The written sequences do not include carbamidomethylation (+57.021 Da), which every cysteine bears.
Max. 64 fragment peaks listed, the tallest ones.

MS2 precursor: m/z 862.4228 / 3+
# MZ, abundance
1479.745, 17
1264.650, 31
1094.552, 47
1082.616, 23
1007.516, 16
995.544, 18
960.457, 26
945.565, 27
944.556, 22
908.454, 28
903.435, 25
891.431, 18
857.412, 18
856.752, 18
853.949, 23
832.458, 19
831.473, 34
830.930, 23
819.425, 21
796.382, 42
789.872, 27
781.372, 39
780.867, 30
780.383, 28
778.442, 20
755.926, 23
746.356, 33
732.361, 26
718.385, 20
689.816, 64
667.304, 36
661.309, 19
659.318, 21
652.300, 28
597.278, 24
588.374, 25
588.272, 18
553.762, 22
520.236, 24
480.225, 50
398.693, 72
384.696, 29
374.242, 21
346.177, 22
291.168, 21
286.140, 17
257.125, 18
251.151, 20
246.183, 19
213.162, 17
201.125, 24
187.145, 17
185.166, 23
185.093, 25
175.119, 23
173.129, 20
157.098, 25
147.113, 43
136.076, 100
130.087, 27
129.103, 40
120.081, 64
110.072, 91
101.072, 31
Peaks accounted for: immonium Q 101.072, immonium H 110.072, immonium F 120.081, y1-H2O 129.103, y1-NH3 130.087, immonium Y 136.076, y1 147.113, internal-LS-CO 173.129, internal-LS 201.125, b4-NH3^2 257.125, y3 291.168, b6^2 398.693, b7^2 480.225, y5 520.236, b8^2 553.762, b9-H2O^2 588.272, b9^2 597.278, b10-H2O^2 652.300, b5 659.318, b10^2 661.309, y6 667.304, b11^2 689.816, b12^2 746.356, y7 780.383, b13-H2O^2 780.867, b13-NH3^2 781.372, b13^2 789.872, b6 796.382, precursor-NH3^3 856.752, y8-NH3 891.431, b15^2 903.435, y8 908.454, y9 1007.516, y10 1094.552, y12 1264.650, y14 1479.745
Suggested sequence: LREMEHYFSQGLSVQLFNDGSK, 99%
Mods: none | Calculated mass: 2584.2380 Da | Share of listed intensity explained: 67% | From protein: Phosphoacetylglucosamine mutase (PGM3, O95394) | Species: Homo sapiens | Residues the ladder does not order: L1-E5, N18-D19, G20-S21

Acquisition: The sample originates from Homo sapiens. Sample conditions: material: cells; extract: HLA class I bound peptides (immunoprecipitation); fraction: SCX fraction 3. Fragmented by HCD.